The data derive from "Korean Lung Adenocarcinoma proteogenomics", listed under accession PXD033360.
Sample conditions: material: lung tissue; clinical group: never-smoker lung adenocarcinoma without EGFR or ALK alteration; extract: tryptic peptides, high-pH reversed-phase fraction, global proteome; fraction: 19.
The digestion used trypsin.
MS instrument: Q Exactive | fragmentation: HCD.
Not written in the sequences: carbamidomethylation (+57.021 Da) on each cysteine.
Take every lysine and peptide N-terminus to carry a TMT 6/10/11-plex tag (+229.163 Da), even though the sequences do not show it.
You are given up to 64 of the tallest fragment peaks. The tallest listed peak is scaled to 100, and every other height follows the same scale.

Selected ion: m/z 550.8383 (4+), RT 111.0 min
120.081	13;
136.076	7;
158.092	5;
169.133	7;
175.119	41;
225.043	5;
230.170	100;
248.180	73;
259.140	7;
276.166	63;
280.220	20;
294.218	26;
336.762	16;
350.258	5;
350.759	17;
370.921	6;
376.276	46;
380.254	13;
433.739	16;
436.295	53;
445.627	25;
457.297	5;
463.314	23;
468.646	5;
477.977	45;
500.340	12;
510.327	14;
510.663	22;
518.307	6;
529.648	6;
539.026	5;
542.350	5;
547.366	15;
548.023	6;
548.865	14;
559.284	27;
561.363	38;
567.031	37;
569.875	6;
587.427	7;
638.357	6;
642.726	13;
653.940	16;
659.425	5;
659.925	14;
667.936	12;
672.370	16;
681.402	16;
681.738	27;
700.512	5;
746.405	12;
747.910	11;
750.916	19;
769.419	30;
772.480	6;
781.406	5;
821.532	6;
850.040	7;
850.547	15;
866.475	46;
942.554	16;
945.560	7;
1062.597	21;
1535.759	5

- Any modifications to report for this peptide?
  Nope.

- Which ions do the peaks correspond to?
  y1: 175.119
y2: 276.166
y5: 559.284
y6: 672.370
y7: 769.419
y8: 866.475
y8(2+): 433.739
y10: 1062.597
y12(2+): 638.357
y14(2+): 750.916
b1: 587.427
b1(2+): 294.218
b2: 700.512
b2(2+): 350.759
b4(2+): 463.314
b6(2+): 569.875
b6(3+): 380.254
b8(2+): 667.936
b8(3+): 445.627
b9(3+): 477.977
b10(3+): 510.327
b11(2+): 821.532
b11(3+): 548.023
b12(2+): 850.040
b12(3+): 567.031
y1-NH3: 158.092
y2-NH3: 259.140
b6-NH3(2+): 561.363
b8-NH3(2+): 659.425
cleaved tag: 230.170
b10(3+) 13C: 510.663

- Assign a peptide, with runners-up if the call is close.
  KLPQGRPVPPLGPETR
Confidence: 99%

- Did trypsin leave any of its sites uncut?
  missed=1; after K1.

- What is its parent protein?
  Ral GTPase-activating protein subunit beta (RALGAPB, Q86X10), residues 1327 to 1342.

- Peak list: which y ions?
  y1, y2, y5, y6, y7, y8, y10, y12 and y14.